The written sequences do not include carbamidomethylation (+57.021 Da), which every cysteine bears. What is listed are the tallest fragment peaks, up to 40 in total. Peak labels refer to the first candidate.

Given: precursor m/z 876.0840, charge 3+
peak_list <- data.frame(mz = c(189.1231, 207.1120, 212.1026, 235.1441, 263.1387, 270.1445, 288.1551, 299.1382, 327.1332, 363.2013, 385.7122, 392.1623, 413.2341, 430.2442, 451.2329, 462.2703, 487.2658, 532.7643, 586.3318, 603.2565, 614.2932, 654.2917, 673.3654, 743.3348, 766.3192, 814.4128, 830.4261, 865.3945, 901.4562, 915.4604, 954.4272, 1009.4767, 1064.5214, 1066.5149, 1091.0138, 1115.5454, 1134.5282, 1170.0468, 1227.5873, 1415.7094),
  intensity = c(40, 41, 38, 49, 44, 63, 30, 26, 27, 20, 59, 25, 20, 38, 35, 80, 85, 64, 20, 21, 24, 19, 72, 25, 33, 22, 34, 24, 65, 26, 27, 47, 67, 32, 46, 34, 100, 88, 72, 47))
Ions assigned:
  207.11 y3-NH3(2+)
  270.14 b3-H2O
  288.16 b3
  430.24 y3
  487.27 y4
  586.33 y5
  814.41 y7
  915.46 y8
  1009.48 y17(2+)
  1091.01 y18(2+)
  1115.55 y10
  1134.53 y19(2+)
  1170.05 y20(2+)
Matches:
1. SSIASYCESWRLAAETNNVGPWK	0.90
Modifications: only the fixed ones | Formula: C115H172N32O37S | Mass error: +0.8 ppm | Explained intensity: 37% | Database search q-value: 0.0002

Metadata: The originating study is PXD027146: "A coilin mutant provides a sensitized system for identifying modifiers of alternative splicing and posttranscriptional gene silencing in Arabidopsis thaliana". Sample species: Arabidopsis thaliana. Immunoprecipitation-mass spectrometry was used to find proteins that interact with coilin in Arabidopsis. Transgenic seedlings expressing epitope-tagged coilin (coilin-FLAG, FLAG-coilin or coilin-mRed) were used as bait, with anti-FLAG or RFP-trap pull-downs. Sample conditions: strain: Col-0; material: seedlings; time: 2 weeks old. Peptides were produced with trypsin as the protease. Mass spectrometer: Q Exactive. Fragmentation method: HCD.